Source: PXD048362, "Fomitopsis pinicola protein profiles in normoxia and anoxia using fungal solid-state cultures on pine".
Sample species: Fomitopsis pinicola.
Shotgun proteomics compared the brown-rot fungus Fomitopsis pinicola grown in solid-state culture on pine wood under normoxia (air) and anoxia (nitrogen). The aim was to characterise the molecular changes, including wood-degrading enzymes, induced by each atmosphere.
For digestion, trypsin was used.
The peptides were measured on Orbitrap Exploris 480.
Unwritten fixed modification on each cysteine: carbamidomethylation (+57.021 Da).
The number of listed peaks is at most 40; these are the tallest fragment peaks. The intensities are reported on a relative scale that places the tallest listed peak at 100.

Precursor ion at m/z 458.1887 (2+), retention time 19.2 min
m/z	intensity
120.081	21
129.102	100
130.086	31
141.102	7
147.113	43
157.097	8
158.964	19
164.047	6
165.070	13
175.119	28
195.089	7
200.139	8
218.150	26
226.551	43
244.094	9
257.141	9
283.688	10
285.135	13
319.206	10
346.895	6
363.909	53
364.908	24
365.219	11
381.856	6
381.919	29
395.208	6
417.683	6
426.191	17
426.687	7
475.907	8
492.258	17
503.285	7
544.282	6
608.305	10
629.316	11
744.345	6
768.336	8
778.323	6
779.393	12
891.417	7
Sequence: M[+15.9949]CNEFAK, probability 99%
Modifications: oxidation on M1 | Formula: C37H58N10O13S2 | Mass error: +0.2 ppm | Explained intensity: 41% | Backbone bonds with an ion: 5 of 6 | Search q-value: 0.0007 | Stretches of unproven order: N3-E4
Ions assigned:
Imm-F 120.081
y1-H2O 129.102
y1-NH3 130.086
y1 147.113
y2-H2O 200.139
y2 218.150
y3 365.219
precursor-CH4SO(2+) 426.191
y5 608.305
y6 768.336
Looks chimeric with: GVEGHFDHPYGR [z=3] - b2 157.097, y1 175.119, y4 492.258, y5 629.316, y6 744.345, y7 891.417